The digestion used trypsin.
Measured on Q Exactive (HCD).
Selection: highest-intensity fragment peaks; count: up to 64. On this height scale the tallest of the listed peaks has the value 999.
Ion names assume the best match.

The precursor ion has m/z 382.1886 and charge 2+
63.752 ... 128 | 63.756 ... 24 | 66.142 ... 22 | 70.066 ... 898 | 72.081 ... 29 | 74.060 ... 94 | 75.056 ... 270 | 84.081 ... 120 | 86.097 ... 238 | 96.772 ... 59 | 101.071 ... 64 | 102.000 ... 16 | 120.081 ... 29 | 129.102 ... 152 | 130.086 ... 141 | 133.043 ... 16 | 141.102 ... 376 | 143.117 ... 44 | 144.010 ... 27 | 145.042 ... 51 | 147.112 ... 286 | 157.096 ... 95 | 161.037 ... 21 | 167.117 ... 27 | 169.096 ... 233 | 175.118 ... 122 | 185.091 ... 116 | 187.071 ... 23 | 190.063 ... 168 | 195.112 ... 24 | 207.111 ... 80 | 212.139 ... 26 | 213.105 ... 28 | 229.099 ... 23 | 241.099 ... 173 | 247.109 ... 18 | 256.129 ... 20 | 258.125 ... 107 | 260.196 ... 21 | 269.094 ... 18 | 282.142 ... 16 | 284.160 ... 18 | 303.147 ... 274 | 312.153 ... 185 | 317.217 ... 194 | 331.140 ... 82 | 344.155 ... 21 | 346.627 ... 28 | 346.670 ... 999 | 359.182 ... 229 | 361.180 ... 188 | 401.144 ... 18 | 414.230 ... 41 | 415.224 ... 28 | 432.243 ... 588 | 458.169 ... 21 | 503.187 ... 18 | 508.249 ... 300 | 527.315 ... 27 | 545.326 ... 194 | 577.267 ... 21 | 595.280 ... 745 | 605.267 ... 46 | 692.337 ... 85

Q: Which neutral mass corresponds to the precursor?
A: By the relation M = (m/z − 1.00728) × 2, M is 762.363 Da.

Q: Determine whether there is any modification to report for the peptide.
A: No reportable modification.

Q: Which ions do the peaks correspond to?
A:
70.066,imm(P)
120.081,imm(F)
141.102,a(2)
157.096,internal PS-CO
169.096,b(2)
175.118,y(1)
185.091,internal PS
187.071,internal GE
256.129,b(3)
344.155,y(3)-NH3
346.670,y(6)++
361.180,y(3)
508.249,y(4)
577.267,y(5)-H2O
595.280,y(5)
692.337,y(6)

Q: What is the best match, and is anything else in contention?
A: APSFGER (98%)

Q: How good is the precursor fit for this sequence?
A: Using the theoretical m/z of 382.1903, one obtains an error of -4.5 ppm.

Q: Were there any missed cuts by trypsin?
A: No missed cleavages.

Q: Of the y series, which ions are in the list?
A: y1, y3, y4, y5 and y6.